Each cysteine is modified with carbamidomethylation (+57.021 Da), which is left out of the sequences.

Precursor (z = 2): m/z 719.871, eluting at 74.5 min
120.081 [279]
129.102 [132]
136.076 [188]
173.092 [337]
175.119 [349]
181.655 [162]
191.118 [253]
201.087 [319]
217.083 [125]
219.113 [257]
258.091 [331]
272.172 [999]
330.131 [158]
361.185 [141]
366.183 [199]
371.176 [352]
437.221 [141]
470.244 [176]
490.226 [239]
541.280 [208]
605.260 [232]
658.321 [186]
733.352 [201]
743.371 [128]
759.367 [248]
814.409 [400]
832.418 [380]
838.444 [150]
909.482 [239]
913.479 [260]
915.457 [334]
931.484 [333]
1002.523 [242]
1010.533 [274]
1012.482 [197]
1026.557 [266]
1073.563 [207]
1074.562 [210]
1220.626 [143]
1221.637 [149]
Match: AFFAAVVKDEADR
Assignment confidence: very strong, 99%
Other candidates: none
Molecular formula: C65H99N17O20 | Calculated monoisotopic mass: 1437.7252 Da | Matched intensity: 46% | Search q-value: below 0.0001 | Source protein: Probable transcriptional regulatory protein (Probably TetR-family) (Rv3295, P96900) | Residues: 58-70 | Taxon: Mycobacterium tuberculosis | Measured neutral mass: 1437.727 Da | Order not fixed by the main ion series: A1-F2, A11-D12
Peaks accounted for: 120.081 immonium F | 175.119 y1 | 191.118 a2 | 219.113 b2 | 361.185 y3 | 366.183 b3 | 437.221 b4 | 490.226 y4 | 605.260 y5 | 733.352 y6 | 814.409 y7-18 | 832.418 y7 | 913.479 y8-18 | 931.484 y8 | 1002.523 y9 | 1073.563 y10 | 1074.562 y10 M+1 | 1220.626 y11 | 1221.637 y11 M+1
Probably co-isolated: AEELSESTDWTATSAEFRK, 3+, precursor 720.01. Ions: 201.087 b2 | 330.131 b3 | 838.444 y7 | 909.482 y8 | 1010.533 y9

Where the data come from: The sample analysed here came from Mycobacterium tuberculosis H37Rv. Peptides were generated by digestion with trypsin. Instrument = Orbitrap Eclipse.